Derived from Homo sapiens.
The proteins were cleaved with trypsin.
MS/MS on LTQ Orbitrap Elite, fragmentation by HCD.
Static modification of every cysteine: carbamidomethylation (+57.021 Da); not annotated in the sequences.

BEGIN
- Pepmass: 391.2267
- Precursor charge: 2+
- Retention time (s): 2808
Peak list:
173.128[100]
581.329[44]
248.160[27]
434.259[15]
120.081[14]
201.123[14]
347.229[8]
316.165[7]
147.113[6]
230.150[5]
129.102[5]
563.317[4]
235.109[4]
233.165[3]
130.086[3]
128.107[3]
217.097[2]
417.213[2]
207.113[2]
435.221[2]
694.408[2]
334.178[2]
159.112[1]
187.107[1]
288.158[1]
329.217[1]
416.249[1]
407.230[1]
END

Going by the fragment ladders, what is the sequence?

With a charge of 2+, the precursor at m/z 391.2267 amounts to 780.439 Da as a neutral molecule.

Take water plus a proton (19.018) as the start and read the y series from the C-terminus:
y1 147.113: +128.095 = K
y2 248.160: +101.047 = T
y3 347.229: +99.069 = V
y4 434.259: +87.030 = S
y5 581.329: +147.070 = F
y6 694.408: +113.079 = L/I
Last y -> MH+ (whole peptide): 87.04 = S

With a proton (1.007) as the starting point, the b ladder from the N-terminus reads:
b2 201.123: +200.116 = a mass that would fit L/I + S, or T + V
b4 435.221: +234.098 = a mass that would fit A + Y, or F + S, or H + P
Delta (MH+ - H2O - last b): 328.21 = a gap, not read here

The assignment is SLFSVTK, and calculation gives its mass as 780.438 Da. Telling L from I takes more than these masses.

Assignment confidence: 0.99
Assigned peaks: F immonium at 120.081 | y1-H2O at 129.102 | y1-NH3 at 130.086 | y1 at 147.113 | internal SV-CO at 159.112 | a2 at 173.128 | internal SV at 187.107 | b2 at 201.123 | internal FS-CO at 207.113 | internal FS-H2O at 217.097 | y2-H2O at 230.150 | internal FS at 235.109 | y2 at 248.160 | internal SVT at 288.158 | internal FSV-H2O at 316.165 | y3-H2O at 329.217 | internal FSV at 334.178 | y3 at 347.229 | a4 at 407.230 | y4-H2O at 416.249 | b4-H2O at 417.213 | y4 at 434.259 | b4 at 435.221 | y5-H2O at 563.317 | y5 at 581.329 | y6 at 694.408